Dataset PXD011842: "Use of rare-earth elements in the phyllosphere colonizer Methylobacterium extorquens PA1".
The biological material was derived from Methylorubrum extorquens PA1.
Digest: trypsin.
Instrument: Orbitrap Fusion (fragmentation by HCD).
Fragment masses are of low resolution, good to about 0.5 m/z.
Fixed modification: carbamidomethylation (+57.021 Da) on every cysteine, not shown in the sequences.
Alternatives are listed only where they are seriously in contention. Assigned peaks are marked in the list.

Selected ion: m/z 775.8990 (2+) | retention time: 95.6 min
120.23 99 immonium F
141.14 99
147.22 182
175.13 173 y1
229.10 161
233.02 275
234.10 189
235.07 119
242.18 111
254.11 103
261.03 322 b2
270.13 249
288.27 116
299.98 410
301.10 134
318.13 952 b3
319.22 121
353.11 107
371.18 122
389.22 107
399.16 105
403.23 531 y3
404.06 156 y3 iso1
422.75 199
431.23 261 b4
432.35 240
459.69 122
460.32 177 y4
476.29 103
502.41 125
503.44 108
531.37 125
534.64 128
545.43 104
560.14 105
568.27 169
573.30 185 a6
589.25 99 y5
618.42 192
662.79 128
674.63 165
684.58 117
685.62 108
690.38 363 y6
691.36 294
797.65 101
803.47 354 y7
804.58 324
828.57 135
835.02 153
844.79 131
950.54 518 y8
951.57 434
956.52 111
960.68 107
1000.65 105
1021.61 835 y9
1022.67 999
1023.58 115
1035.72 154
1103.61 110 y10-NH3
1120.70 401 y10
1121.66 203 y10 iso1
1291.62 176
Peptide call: MEGLVAFLTEGVER (prob. 99%)
Mods: none
Elemental formula: C68H111N17O22S
Mass error: +1.6 ppm
Intensity explained: 41%
Cleavages seen: 11 of 13
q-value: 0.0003
Stretches of unproven order: M1-E2, V12-E13